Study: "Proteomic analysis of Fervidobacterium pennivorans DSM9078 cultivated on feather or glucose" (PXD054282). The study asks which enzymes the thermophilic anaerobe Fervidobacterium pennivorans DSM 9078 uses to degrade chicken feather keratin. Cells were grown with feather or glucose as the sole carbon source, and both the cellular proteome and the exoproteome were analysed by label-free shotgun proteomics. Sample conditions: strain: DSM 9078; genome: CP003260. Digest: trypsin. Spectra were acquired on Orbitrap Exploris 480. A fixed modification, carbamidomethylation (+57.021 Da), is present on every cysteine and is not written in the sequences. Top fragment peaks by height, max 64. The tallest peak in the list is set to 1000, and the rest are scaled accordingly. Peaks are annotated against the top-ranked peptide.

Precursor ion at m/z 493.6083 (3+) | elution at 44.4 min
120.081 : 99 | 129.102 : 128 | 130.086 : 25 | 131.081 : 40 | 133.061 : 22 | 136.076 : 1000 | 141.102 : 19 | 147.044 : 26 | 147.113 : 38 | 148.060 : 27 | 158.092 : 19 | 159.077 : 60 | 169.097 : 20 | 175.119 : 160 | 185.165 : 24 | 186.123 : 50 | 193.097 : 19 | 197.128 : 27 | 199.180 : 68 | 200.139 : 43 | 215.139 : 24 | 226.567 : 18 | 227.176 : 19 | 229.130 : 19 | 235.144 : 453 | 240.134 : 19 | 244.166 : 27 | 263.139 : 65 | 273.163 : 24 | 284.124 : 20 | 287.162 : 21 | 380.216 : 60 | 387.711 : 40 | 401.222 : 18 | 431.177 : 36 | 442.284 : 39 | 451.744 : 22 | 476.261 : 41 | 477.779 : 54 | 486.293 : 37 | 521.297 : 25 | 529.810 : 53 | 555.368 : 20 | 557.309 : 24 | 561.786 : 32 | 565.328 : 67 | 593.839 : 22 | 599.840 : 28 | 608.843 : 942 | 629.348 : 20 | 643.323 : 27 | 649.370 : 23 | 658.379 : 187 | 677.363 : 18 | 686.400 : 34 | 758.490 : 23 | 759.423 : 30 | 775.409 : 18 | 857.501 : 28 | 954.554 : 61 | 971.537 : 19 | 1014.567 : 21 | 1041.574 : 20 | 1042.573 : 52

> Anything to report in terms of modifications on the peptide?
No, none to report.

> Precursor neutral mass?
(m/z − 1.00728) × 3 = 1477.803 Da.

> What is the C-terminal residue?
It is arginine (R).

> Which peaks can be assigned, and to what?
175.12 [y1+ +R] | 486.29 [y8++] | 529.81 [y9++ +S] | 565.33 [y10++ +A] | 608.84 [y11++ +S] | 658.38 [y12++ +V] | 263.14 [b2+ +YV] | 158.09 [y1-NH3+] | 229.13 [y2-NH3+] | 857.50 [y7-NH3+] | 954.55 [y8-NH3+] | 477.78 [y8-NH3++] | 521.30 [y9-NH3++] | 599.84 [y11-H2O++] | 649.37 [y12-H2O++] | 235.14 [a2+] | 131.08 [internal SA-CO] | 159.08 [internal SA] | 197.13 [internal PV] | 136.08 [immonium Y]

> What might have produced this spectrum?
  YVSASPYRIPVAR: high

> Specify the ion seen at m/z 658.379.
m/z 658.379, ion y12++, the last 12 residues (VSASPYRIPVAR), charge 2+.

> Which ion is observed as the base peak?
The identity of the m/z 136.076 peak is immonium Y: the immonium ion of tyrosine.